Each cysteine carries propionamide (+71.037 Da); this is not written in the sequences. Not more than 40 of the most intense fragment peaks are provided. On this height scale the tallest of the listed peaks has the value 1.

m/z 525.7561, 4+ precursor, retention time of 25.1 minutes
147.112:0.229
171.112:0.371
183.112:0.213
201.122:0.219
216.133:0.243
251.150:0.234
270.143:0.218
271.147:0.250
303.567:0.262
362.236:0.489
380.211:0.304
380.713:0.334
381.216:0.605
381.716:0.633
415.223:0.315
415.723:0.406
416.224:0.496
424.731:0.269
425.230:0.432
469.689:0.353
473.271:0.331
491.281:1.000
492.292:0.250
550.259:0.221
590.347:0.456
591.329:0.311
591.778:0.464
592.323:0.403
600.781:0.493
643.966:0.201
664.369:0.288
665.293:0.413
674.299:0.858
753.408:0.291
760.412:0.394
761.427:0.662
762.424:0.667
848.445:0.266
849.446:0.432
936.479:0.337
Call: AVIHYRDDETM(+15.99)YVESKK
Match confidence: 0.99
Next best: none in contention
PTMs: oxidation on M11 | Intensity explained: 37% | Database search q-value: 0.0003 | Source protein: Actin-related protein 2/3 complex subunit 2 (ARPC2, Q3MHR7) | Organism: Bos taurus | Residues whose order the peaks leave open: A1-V2, I3-E9, S15-K16
Labelled peaks: 147.112 y1, 171.112 b2, 362.236 y3, 473.271 y4-H2O, 491.281 y4, 550.259 b9²⁺, 590.347 y5, 591.778 b10-H2O²⁺, 600.781 b10²⁺, 643.966 y15³⁺, 665.293 b11-H2O²⁺, 674.299 b11²⁺, 753.408 y6

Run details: The analysed material came from Bos taurus. Enzyme: trypsin. The mass spectrometer was Q Exactive HF.